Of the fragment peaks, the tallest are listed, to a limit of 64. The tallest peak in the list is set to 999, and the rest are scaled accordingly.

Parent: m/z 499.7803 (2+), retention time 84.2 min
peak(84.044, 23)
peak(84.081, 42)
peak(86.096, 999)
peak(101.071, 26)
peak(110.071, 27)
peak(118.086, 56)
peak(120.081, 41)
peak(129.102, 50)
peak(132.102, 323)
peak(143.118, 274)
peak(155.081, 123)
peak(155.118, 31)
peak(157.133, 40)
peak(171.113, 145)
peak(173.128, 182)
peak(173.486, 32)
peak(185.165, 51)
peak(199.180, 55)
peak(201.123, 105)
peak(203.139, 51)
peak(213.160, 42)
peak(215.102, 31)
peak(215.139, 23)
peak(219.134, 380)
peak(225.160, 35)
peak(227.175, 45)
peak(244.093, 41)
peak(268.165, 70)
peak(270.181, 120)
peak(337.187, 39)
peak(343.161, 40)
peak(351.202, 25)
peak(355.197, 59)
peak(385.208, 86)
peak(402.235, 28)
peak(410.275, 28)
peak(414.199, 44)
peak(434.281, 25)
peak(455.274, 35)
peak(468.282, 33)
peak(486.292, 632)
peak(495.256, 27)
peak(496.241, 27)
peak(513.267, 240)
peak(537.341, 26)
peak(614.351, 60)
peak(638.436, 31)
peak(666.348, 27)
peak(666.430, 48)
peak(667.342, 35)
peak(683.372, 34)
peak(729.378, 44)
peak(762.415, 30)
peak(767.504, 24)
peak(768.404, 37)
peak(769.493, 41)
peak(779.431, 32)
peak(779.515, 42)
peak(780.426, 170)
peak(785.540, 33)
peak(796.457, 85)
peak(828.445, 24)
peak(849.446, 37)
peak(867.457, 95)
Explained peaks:
y1 +L 132.10
y2 +S 219.13
y5 +PGL 486.29
y6 +Q 614.35
y7 +D 729.38
y8 +V 828.45
b2 +GL 171.11
b3 +V 270.18
b4 +D 385.21
b5 +Q 513.27
b7 +PG 667.34
b8 +L 780.43
b9 +S 867.46
y2-H2O 201.12
y5-H2O 468.28
b5-H2O 495.26
b5-NH3 496.24
b8-H2O 762.42
b9-H2O 849.45
a2 143.12
int. PG 155.08
int. LV-CO 185.17
int. LV 213.16
int. VD 215.10
int. DQ 244.09
int. PGL 268.17
int. VDQ 343.16
int. PGLS 355.20
Imm-Q-NH3 84.04
Imm-L/I 86.10
Imm-Q 101.07
ID: GLVDQPGLSL (high)
Modified residues: none; Elemental formula: C44H75N11O15; Error: +1.6 ppm; Bond coverage: 7 of 9; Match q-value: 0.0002; From protein: Uridine diphosphate glucose pyrophosphatase NUDT14 (NUDT14, O95848); Position in protein: 106-115; Organism: Homo sapiens; Precursor neutral mass: 997.546 Da; Residues whose order the peaks leave open: G1-L2, P6-G7

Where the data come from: The specimen is from Homo sapiens. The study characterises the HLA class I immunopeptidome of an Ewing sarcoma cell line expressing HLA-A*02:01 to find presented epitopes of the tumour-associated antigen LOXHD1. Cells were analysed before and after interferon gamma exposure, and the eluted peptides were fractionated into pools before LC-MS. Digestion protocol: none (no protease). Peptides were fragmented with HCD and the spectra were recorded on Orbitrap Fusion.